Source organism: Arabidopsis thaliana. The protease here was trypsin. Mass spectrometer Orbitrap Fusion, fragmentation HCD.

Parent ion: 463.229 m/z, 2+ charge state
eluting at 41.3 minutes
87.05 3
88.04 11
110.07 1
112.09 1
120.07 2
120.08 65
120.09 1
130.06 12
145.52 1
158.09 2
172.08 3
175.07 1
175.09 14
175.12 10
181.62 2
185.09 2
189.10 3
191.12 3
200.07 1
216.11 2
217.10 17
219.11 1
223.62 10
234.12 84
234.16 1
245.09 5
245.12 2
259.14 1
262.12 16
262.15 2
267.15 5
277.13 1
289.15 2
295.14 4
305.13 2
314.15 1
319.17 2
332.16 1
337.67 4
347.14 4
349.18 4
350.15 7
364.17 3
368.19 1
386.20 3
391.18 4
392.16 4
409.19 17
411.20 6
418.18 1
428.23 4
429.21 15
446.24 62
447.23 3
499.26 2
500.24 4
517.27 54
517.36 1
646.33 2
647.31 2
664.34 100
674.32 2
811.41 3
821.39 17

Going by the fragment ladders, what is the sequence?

The neutral mass of the precursor (m/z 463.229, 2+) is 924.443 Da.

Take water plus a proton (19.018) as the start and read the y series from the C-terminus:
y1 175.12: +156.10 = R
y2 262.15: +87.03 = S
y3 349.18: +87.03 = S
y4 446.24: +97.06 = P
y5 517.27: +71.03 = A
y6 664.34: +147.07 = F
y7 811.41: +147.07 = F
Delta (MH+ - last y): 114.04 = N

From a start of one proton (1.007), the b ions read from the N-terminal end:
b2 262.12: +261.11 = possibly F + N (order not shown)
b3 409.19: +147.07 = F

The matching sequence is NFFAPSSR, which has a calculated mass of 924.445 Da.

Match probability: 0.99
Peak assignments: 87.05 [a1], 112.09 [imm(R-NH3)], 120.08 [imm(F)], 158.09 [y1-NH3], 175.07 [internal SS], 175.12 [y1], 185.09 [internal PS], 191.12 [internal FA-CO], 219.11 [internal FA], 223.62 [y4++], 234.12 [a2], 245.09 [b2-NH3], 245.12 [y2-NH3], 259.14 [y5++], 262.12 [b2], 262.15 [y2], 267.15 [internal FF-CO], 295.14 [internal FF], 332.16 [y3-NH3], 349.18 [y3], 391.18 [b3-H2O], 392.16 [b3-NH3], 409.19 [b3], 428.23 [y4-H2O], 429.21 [y4-NH3], 446.24 [y4], 499.26 [y5-H2O], 500.24 [y5-NH3], 517.27 [y5], 646.33 [y6-H2O], 647.31 [y6-NH3], 664.34 [y6], 811.41 [y7]